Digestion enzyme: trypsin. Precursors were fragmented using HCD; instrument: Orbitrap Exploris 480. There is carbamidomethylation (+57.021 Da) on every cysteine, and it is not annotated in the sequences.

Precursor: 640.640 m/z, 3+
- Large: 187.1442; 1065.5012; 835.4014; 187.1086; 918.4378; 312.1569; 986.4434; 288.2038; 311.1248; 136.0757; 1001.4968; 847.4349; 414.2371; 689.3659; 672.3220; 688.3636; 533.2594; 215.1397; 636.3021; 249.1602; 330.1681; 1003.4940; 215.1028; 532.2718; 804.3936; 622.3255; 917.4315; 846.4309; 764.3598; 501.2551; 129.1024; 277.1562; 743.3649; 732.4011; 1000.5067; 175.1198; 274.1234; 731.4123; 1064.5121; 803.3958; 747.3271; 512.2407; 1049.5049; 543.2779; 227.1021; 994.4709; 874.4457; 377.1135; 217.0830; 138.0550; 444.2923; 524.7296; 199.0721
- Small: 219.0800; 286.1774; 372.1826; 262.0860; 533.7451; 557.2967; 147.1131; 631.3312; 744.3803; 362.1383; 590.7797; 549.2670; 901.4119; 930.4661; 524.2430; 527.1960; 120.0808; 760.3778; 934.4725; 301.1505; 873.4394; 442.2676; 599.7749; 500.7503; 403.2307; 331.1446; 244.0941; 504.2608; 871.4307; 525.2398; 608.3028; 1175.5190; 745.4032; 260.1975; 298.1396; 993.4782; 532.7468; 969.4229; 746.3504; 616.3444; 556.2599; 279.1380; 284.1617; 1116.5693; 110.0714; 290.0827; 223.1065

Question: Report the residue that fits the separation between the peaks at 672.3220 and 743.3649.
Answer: Observed difference: 71.0429. Matching residue: alanine (A). Residue mass: 71.0371.

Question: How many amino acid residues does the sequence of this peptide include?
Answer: The peptide is 17 residues long.

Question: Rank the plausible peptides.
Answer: KVDVDDAQDVAQSCEIK
ID confidence: 0.99

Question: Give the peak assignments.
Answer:
- 835.40: y7
- 986.44: b9
- 672.32: b6
- 636.30: y5
- 917.43: y8-NH3
- 764.36: y6
- 129.10: y1-H2O
- 743.36: b7
- 747.33: y6-NH3
- 1049.50: y9
- 372.18: b7++
- 557.30: b5
- 147.11: y1
- 549.27: y4
- 934.47: y8
- 442.27: b4
- 871.43: b8
- 525.24: y9++
- 260.20: y2
- 969.42: b9-NH3
- 746.35: y6-H2O